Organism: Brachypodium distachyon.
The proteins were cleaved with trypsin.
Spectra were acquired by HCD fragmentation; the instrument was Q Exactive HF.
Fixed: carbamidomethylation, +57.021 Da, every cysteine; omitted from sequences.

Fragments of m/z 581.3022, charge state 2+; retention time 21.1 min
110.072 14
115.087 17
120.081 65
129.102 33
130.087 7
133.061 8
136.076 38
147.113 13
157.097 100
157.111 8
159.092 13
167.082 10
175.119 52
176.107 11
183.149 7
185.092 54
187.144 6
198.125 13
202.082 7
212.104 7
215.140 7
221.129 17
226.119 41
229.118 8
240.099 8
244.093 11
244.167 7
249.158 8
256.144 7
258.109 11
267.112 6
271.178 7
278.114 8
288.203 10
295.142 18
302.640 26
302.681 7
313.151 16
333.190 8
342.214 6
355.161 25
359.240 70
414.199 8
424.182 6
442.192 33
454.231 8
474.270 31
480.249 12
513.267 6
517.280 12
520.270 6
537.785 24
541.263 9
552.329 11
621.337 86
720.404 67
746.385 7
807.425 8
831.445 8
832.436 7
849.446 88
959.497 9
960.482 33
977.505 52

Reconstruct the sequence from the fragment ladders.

For precursor m/z 581.3022 and charge 2+: neutral mass 1160.590 Da.

y ions, from the C-terminus, starting at water plus a proton (19.018):
y1 175.119: +156.101 = R
y2 288.203: +113.084 = L/I
y3 359.240: +71.037 = A
y4 474.270: +115.030 = D
y5 621.337: +147.067 = F
y6 720.404: +99.067 = V
y7 849.446: +129.042 = E
y8 977.505: +128.059 = Q
What remains between the final y ion and the whole peptide (MH+)? 184.09 = a gap that could be P + S

b ladder, starting at 1.007 for a proton, read from the N-terminus:
b2 185.092: +184.085 = a gap that could be P + S
b3 313.151: +128.059 = Q
b4 442.192: +129.041 = E
b5 541.263: +99.071 = V

What the steps support is <184.085>QEVFDALR; they leave the rest open. L stands for leucine or isoleucine, which have the same mass.

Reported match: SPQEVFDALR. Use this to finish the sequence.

Gap 184.085 -> SP (184.085)
Total: 1160.583 Da calculated, 1160.590 Da from the precursor.

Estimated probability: 0.99
Peaks accounted for: 157.097 (a2), 849.446 (y7), 621.337 (y5), 359.240 (y3), 720.404 (y6), 120.081 (Imm-F), 185.092 (b2), 175.119 (y1), 977.505 (y8), 226.119 (internal-PQ), 442.192 (b4), 960.482 (y8-17), 474.270 (y4), 355.161 (internal-PQE), 537.785 (y9(2+)), 295.142 (b3-18), 313.151 (b3), 198.125 (internal-PQ-28), 480.249 (y8-18(2+)), 258.109 (internal-QE), 288.203 (y2), 167.082 (b2-18), 959.497 (y8-18), 541.263 (b5), 414.199 (a4), 229.118 (internal-EV), 454.231 (internal-PQEV), 240.099 (internal-QE-18), 271.178 (y2-17), 513.267 (a5), 424.182 (b4-18), 342.214 (y3-17)